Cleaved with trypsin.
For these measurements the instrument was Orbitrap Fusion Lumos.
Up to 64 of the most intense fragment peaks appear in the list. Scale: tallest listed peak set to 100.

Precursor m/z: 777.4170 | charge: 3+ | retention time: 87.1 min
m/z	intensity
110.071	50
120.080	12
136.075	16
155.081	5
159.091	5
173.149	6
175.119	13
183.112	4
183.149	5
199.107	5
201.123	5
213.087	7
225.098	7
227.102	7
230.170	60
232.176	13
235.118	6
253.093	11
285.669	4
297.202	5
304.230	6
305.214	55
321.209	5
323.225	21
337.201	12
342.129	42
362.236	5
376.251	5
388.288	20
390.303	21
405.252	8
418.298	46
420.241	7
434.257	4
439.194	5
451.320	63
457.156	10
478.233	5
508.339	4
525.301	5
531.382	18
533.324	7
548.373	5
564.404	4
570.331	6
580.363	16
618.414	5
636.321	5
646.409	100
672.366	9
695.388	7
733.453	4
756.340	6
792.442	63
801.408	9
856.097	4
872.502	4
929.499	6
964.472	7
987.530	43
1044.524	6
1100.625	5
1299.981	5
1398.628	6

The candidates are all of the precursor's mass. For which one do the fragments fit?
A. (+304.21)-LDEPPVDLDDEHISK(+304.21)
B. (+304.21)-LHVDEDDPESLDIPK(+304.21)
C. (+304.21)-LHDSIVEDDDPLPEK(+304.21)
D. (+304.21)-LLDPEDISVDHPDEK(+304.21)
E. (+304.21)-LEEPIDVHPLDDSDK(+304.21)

D fits best. Matches (b and y ions) = 3 for A, 3 for B, 3 for C, 13 for D and 3 for E.

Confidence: 0.99
What each peak is:
110.071,H immonium
183.112,IS-H2O internal
199.107,PE-CO internal
201.123,IS internal
213.087,DP internal
225.098,DH-CO internal
227.102,PE internal
235.118,HP internal
253.093,DH internal
305.214,whole tag
342.129,DPE internal
390.303,a1+
418.298,b1+
439.194,SVDH internal
451.320,y1+
457.156,DPED internal
531.382,b2+
580.363,y2+
618.414,a3+
646.409,b3+
672.366,y9++
695.388,y3+
792.442,y4+
872.502,b5+
929.499,y5+
987.530,b6+
1044.524,y6+
1100.625,b7+